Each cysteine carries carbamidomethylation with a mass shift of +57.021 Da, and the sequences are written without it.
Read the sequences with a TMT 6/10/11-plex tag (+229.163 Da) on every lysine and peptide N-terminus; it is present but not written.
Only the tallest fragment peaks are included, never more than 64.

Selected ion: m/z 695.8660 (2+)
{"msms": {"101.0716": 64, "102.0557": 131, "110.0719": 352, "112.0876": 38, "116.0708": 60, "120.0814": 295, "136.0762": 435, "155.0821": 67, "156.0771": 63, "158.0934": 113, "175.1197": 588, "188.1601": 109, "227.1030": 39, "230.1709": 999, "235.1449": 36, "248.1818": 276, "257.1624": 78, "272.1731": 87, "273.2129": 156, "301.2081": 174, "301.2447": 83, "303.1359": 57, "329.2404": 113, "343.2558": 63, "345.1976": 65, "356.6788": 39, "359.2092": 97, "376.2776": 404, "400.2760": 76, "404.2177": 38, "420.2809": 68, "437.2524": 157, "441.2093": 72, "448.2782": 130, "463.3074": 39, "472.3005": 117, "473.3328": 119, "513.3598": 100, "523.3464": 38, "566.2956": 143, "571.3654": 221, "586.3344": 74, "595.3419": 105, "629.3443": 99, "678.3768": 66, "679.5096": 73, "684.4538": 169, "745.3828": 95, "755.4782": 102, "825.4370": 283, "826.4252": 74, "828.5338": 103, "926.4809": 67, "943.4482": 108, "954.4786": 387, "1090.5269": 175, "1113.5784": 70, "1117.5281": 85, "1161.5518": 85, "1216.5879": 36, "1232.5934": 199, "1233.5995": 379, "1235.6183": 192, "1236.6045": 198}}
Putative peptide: AFFTEEYVR - confident
Elemental formula: C63[13C]4H96N13[15N]O18; Matched intensity: 49%; From protein: Dedicator of cytokinesis protein 2 (DOCK2, Q92608); Organism: Homo sapiens; Measured neutral mass: 1389.717 Da
Ions assigned:
- 102.0557: imm. E
- 112.0876: imm. R-NH3
- 120.0814: imm. F
- 136.0762: imm. Y
- 158.0934: y_1-NH3
- 175.1197: y_1
- 230.1709: tag ion
- 257.1624: y_2-NH3
- 273.2129: a_1
- 301.2081: b_1
- 420.2809: a_2
- 437.2524: y_3
- 448.2782: b_2
- 566.2956: y_4
- 595.3419: b_3
- 678.3768: b_4-H2O
- 825.4370: b_5
- 926.4809: a_6
- 943.4482: y_7
- 954.4786: b_6
- 1090.5269: y_8

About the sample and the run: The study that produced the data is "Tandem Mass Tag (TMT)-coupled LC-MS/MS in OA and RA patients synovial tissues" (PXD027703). Sample organism: Homo sapiens. The sample: run type: fraction series; material: synovial tissue; mixed groups: rheumatoid arthritis pools and osteoarthritis pools; extract: high pH reversed-phase peptide fraction. For digestion, trypsin was used. Instrument: Q Exactive (fragmentation by HCD).